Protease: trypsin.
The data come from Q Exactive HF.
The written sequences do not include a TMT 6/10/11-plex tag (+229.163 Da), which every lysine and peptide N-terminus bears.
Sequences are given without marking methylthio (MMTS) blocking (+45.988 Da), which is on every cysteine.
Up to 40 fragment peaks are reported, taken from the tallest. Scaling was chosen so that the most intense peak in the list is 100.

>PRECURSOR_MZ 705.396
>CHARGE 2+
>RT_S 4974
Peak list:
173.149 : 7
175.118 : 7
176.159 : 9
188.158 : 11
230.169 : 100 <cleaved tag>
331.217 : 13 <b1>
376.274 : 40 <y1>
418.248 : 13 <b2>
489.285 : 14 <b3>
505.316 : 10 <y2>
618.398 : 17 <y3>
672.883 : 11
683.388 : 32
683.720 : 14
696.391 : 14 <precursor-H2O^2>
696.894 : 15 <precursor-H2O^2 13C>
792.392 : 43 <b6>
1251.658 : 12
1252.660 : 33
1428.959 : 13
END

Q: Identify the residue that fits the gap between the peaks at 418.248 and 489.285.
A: The distance between the peaks is 71.037, which fits the residue mass of alanine (A), 71.037.

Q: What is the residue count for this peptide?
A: Length: 9 residues.

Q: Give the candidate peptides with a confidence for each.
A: TSASTDIEK (0.99)

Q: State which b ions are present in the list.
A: b1, b2, b3 and b6.

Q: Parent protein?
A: Microtubule-actin cross-linking factor 1 (Macf1, D3ZHV2, Rattus norvegicus), residues 1454 to 1462.

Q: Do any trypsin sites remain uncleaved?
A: No.